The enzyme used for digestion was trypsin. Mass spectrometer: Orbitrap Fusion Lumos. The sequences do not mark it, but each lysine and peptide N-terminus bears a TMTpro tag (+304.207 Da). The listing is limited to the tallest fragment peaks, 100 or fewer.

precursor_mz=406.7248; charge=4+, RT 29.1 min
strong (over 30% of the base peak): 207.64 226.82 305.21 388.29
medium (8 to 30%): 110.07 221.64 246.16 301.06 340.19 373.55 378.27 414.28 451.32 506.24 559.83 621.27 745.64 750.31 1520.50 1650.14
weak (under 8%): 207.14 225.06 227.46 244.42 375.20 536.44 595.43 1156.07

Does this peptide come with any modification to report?
No reportable modification.

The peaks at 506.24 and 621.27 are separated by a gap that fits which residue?
The residue mass of aspartate (D) is 115.03, which matches the gap of 115.03.

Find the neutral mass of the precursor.
1622.870 Da. Working: subtract the proton mass 1.00728 from the m/z, then multiply by 4.

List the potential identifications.
HKEDMEAR
Chance of being right: 0.99

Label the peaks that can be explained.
{"y2": 246.16, "y3": 375.20, "y4": 506.24, "y5": 621.27, "y6": 750.31, "b1 2+": 221.64, "b4 2+": 559.83, "b4 3+": 373.55, "a1": 414.28, "Imm-H": 110.07, "intact tag": 305.21}

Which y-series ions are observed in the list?
y2, y3, y4, y5 and y6.